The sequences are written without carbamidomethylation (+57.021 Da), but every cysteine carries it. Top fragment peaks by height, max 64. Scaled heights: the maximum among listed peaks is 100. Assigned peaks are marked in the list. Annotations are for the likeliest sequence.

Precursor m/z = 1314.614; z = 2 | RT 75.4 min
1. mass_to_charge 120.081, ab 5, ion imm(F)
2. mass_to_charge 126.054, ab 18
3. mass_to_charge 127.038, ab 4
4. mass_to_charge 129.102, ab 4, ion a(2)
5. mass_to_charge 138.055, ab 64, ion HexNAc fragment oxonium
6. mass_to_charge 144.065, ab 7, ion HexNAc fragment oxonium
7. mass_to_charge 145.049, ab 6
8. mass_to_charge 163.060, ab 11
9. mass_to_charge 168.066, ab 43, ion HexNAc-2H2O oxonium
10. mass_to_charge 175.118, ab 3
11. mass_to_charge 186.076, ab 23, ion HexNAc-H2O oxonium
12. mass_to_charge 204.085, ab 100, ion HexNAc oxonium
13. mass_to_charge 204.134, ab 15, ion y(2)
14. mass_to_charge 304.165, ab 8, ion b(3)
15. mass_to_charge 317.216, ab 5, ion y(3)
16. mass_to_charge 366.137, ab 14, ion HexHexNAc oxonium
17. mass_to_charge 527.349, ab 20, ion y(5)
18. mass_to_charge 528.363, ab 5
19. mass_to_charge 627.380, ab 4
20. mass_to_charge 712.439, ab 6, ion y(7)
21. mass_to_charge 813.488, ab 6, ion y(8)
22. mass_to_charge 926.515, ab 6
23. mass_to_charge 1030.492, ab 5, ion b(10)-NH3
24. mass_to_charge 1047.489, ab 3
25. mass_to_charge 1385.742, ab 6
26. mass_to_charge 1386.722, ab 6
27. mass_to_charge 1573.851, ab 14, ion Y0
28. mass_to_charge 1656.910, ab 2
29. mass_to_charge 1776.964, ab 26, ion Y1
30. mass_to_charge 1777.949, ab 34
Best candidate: GVFITN(+1054.37)ETGQPLIGK 90%
Mods: an N-glycan of composition HexNAc2Hex4 on N6 | Monoisotopic mass: 2627.2212 Da | Bond coverage: 6 of 14 | Protein match: Lysosomal alpha-glucosidase (Gaa, Q6P7A9) | Protein positions: 465-479 | Organism: Rattus norvegicus

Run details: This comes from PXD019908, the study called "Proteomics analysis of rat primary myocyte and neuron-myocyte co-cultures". Material from Rattus norvegicus was analysed. The proteins were cleaved with trypsin. Recorded on Q Exactive.